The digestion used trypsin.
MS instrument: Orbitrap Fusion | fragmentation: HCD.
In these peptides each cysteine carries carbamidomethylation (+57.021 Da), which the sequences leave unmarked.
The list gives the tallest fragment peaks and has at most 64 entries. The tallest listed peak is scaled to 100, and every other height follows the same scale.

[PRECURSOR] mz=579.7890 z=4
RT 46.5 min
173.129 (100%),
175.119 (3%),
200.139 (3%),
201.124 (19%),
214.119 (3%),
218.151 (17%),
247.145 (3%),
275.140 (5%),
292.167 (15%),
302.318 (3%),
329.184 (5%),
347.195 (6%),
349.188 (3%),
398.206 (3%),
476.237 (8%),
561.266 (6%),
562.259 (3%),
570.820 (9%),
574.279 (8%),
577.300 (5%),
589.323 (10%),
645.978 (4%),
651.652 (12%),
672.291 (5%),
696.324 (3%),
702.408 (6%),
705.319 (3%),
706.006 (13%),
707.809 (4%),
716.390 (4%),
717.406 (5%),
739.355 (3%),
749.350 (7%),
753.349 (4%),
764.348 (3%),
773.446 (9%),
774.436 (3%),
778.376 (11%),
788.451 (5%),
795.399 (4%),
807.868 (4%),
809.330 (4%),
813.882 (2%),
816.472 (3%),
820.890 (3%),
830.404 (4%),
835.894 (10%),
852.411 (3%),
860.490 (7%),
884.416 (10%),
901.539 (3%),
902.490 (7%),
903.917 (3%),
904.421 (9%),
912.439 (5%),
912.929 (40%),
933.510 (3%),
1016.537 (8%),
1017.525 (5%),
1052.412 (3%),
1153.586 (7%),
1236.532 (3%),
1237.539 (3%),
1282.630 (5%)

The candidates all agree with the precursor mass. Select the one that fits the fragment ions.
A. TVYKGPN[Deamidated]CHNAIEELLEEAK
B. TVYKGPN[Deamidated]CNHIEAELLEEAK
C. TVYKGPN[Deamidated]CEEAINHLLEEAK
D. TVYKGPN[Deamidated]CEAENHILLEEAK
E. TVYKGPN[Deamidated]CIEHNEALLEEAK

TVYKGPN[Deamidated]CIEHNEALLEEAK, option E.

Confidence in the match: secure
Ion assignments: a2 173.13; y16 2+ 912.93; b2 201.12; y2 218.15; internal YK 292.17; y18 3+ 706.01; y17 3+ 651.65; y13 2+ 778.38; y14 2+ 835.89; y5 589.32; y15 2+ 884.42; y7 773.45; y16-NH3 2+ 904.42; y4 476.24; y9 1016.54; y8 902.49; y10 1153.59; y6 702.41; y3 347.20; y11 1282.63; y10 2+ 577.30; y3-H2O 329.18; b16-NH3 2+ 912.44; b14 2+ 807.87; internal KGPN[Deamidated] 398.21; internal YKG 349.19; y16-H2O 2+ 903.92; y2-H2O 200.14